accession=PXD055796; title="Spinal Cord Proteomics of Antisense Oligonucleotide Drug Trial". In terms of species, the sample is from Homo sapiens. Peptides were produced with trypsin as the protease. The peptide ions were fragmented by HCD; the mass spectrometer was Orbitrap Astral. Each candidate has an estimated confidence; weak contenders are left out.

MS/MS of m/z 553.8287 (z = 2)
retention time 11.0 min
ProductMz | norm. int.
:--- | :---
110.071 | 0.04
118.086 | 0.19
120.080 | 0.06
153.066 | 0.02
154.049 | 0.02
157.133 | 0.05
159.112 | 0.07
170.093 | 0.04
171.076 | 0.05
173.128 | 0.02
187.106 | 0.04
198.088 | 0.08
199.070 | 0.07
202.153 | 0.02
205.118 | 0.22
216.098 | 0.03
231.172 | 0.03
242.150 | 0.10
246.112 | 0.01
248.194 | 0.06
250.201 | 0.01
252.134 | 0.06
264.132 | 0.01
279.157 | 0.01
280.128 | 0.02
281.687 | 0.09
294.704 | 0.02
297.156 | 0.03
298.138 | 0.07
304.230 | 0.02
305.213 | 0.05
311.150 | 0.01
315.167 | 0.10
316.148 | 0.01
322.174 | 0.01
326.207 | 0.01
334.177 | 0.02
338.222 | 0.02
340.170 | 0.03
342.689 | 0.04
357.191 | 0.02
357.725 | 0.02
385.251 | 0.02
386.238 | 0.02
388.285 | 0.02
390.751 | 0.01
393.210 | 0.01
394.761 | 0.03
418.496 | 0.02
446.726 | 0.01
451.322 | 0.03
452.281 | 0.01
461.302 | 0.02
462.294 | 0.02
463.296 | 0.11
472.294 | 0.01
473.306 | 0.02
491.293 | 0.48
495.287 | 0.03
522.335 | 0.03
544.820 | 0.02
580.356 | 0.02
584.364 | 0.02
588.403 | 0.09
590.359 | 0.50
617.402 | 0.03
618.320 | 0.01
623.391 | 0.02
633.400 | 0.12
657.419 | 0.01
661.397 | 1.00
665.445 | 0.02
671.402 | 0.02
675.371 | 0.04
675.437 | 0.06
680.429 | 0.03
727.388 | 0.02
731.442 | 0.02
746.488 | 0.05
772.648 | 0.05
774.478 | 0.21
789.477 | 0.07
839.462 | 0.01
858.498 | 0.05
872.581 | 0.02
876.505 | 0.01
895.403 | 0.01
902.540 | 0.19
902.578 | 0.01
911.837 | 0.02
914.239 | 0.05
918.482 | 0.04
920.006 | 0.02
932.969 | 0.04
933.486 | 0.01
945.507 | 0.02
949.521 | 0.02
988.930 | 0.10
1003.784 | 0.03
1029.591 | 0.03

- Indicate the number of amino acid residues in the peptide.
  7 residues in total.

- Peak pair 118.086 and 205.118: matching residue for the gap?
  Gap: 87.032 | Match: serine (S) | Residue mass: 87.032

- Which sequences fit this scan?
  [TMTpro]-WVAIQSV
Assignment confidence: 0.98

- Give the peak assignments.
  y1 118.086, y2-H2O 187.106, int(QS-H2O) 198.088, y2 205.118, int(QS) 216.098, int(IQ) 242.150, intact tag 305.213, y3-H2O 315.167, y3-NH3 316.148, a1 463.296, b1 491.293, parent-H2O++ 544.820, b2 590.359, a3 633.400, b3 661.397, a4 746.488, b4 774.478, b5 902.540

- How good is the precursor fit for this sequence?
  Theoretical m/z = 553.8301, thus error = -2.5 ppm.